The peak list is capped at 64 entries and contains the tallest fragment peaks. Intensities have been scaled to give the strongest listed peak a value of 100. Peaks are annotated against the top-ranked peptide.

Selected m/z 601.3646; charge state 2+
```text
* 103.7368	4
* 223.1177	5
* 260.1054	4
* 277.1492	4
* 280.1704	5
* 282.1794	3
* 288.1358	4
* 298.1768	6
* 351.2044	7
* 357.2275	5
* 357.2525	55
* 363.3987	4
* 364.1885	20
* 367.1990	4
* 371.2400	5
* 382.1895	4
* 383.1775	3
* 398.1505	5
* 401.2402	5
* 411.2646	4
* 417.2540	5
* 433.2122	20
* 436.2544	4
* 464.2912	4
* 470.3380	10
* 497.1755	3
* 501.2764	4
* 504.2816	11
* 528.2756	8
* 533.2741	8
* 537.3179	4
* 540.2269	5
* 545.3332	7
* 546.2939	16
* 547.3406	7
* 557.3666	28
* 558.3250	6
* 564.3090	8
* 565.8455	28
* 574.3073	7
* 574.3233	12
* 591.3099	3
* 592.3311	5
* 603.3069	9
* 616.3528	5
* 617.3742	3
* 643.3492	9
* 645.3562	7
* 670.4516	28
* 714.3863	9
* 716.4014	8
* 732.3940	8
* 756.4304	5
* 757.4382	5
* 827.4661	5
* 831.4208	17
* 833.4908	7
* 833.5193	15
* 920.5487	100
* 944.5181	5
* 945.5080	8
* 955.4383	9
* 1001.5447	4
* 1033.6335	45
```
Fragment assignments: y3 +PIK 357.2525 | y4 +I 470.3380 | y5 +S 557.3666 | y6 +L 670.4516 | y7 +Y 833.5193 | y7²⁺ 417.2540 | y8 +S 920.5487 | y9 +I 1033.6335 | y10²⁺ +P 565.8455 | b3 +API 282.1794 | b6 +SYL 645.3562 | b7 +S 732.3940 | b4-H2O 351.2044 | b7-H2O 714.3863 | b8-H2O 827.4661 | int. PIS 298.1768 | int. ISY 364.1885 | int. PISYL 574.3233
Top hit: APISYLSIPIK
Match confidence: 99%
Monoisotopic mass: 1200.7118 Da; Precursor mass error: +2.4 ppm; Explained intensity: 58%; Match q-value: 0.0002

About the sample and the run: The proteins had been digested by trypsin. Run on timsTOF Pro.